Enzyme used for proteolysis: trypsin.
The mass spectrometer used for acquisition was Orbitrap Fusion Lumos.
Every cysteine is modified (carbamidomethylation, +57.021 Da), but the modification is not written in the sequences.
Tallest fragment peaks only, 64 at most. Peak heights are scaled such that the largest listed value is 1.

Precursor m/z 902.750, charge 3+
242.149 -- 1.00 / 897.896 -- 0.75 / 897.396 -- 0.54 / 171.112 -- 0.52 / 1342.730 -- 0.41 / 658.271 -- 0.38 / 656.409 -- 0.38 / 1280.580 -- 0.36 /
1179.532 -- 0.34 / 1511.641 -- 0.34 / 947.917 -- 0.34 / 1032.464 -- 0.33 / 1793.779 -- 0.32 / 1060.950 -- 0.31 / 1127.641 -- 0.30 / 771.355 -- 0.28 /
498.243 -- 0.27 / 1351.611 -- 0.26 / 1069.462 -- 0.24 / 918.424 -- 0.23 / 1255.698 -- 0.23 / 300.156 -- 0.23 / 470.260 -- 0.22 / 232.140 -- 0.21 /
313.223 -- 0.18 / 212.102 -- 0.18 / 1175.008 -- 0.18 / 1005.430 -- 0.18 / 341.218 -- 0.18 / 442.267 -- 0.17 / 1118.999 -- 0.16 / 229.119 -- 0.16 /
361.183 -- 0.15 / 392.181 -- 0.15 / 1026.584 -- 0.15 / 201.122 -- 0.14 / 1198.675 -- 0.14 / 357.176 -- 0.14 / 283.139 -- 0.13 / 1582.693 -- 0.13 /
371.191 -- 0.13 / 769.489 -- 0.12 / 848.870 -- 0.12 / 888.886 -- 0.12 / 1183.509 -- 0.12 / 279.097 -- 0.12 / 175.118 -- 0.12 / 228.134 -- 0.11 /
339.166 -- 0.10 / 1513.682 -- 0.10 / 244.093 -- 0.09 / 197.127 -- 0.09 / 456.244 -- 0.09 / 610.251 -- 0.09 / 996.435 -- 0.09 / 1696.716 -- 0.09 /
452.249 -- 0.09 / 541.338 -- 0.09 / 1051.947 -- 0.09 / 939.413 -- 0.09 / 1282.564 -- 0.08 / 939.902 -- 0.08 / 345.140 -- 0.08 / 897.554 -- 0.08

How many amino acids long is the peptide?
24 amino acid residues.

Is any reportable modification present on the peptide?
No, nothing to report.

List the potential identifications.
  GIAVEVQDTPNACATFNFLCHEGR (confidence 0.99)

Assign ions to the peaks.
y1	175.118
y2	232.140
y3	361.183
y4	498.243
y5	658.271
y6	771.355
y7	918.424
y8	1032.464
y9	1179.532
y10	1280.580
y11	1351.611
y12	1511.641
y13	1582.693
y14	1696.716
y14++	848.870
y15	1793.779
y15++	897.396
y16++	947.917
y17++	1005.430
y18++	1069.462
y19++	1118.999
y20++	1183.509
b2	171.112
b3	242.149
b4	341.218
b5	470.260
y15-NH3++	888.886
y16-NH3++	939.413
y17-H2O++	996.435
y18-NH3++	1060.950
y20-NH3++	1175.008
b5-H2O	452.249
a4	313.223
a5	442.267
internal VE-CO	201.122
internal PN	212.102
internal VQ	228.134
internal VE	229.119
internal QD	244.093
internal PNA	283.139
internal AVE	300.156
internal EVQ-H2O	339.166
internal QDT	345.140
internal EVQ	357.176
internal VEVQ	456.244
y15++ iso1	897.896
Apparently also in the isolation window: YDLASGATEQLPLTGLR/2 at m/z 902.97, with b2 279.097, b3 392.181, y6 656.409, y7 769.489, y8 897.554, y9 1026.584, y10 1127.641, y11 1198.675, y12 1255.698, y13 1342.730